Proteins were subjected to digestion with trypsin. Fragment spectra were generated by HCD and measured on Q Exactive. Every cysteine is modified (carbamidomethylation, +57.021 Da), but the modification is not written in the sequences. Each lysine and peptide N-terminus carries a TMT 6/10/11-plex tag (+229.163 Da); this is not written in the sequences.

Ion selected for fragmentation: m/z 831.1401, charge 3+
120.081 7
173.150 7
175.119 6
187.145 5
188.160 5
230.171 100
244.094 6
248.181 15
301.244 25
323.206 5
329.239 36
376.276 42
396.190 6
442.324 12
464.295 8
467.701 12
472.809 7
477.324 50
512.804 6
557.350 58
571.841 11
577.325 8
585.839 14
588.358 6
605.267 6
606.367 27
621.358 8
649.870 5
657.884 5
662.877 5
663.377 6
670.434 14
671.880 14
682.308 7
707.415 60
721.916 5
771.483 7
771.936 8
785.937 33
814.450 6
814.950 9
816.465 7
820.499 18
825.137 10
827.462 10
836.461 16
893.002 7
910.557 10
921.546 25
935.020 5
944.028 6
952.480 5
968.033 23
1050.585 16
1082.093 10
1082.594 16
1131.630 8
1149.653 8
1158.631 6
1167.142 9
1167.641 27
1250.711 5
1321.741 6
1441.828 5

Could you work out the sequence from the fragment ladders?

The precursor is at m/z 831.1401, its charge is 3+, and its neutral mass is 2490.398 Da.

In the y series, reading runs from the C-terminus and begins at water plus a proton (19.018):
y1 376.276: +357.258 = K(+229.16)
y2 477.324: +101.048 = T
y3 606.367: +129.043 = E
y4 707.415: +101.048 = T
y5 820.499: +113.084 = L/I
y6 921.546: +101.047 = T
y7 1050.585: +129.039 = E
y8 1149.653: +99.068 = V
y9 1250.711: +101.058 = T
y10 1321.741: +71.030 = A
Subtract the last y ion from the whole peptide (MH+): 1169.66 = a gap (residues unknown)

We read the b series from the N-terminus, starting from a proton (1.007):
b1 329.239: +328.232 = V with the terminal +229.16
b2 442.324: +113.085 = L/I
b3 557.350: +115.026 = D
b4 670.434: +113.084 = L/I
b5 771.483: +101.049 = T
b ion 1441.828: +670.345 = a gap (residues unknown)

Given the precursor mass, the b ion at 771.483 and the y ion at 1321.741 break bonds that are 399.19 apart: a gap (residues unknown)

These steps get as far as VLDLT[399.19]ATVETLTETK, leaving the gaps open. Any L could be I.

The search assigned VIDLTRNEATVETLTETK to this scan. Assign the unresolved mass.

399.19 = RNE (calculated 399.187)
The peptide's calculated mass is 2490.395 Da.

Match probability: 99%
Identified fragments: 230.171 = intact tag; 244.094 = NE internal; 301.244 = a1; 329.239 = b1; 376.276 = y1; 442.324 = b2; 464.295 = b6 2+; 477.324 = y2; 512.804 = b7-NH3 2+; 557.350 = b3; 577.325 = b8-NH3 2+; 585.839 = b8 2+; 588.358 = y3-H2O; 606.367 = y3; 621.358 = b9 2+; 662.877 = b10-H2O 2+; 663.377 = b10-H2O 2+ 13C; 670.434 = b4; 671.880 = b10 2+; 707.415 = y4; 771.483 = b5; 785.937 = b12 2+; 820.499 = y5; 825.137 = precursor-H2O 3+; 827.462 = b13-H2O 2+; 836.461 = b13 2+; 893.002 = b14 2+; 910.557 = b6-NH3; 921.546 = y6; 935.020 = b15-NH3 2+; 968.033 = y15 2+; 1050.585 = y7; 1082.093 = y17 2+; 1082.594 = y17 2+ 13C; 1149.653 = y8; 1250.711 = y9; 1321.741 = y10; 1441.828 = b11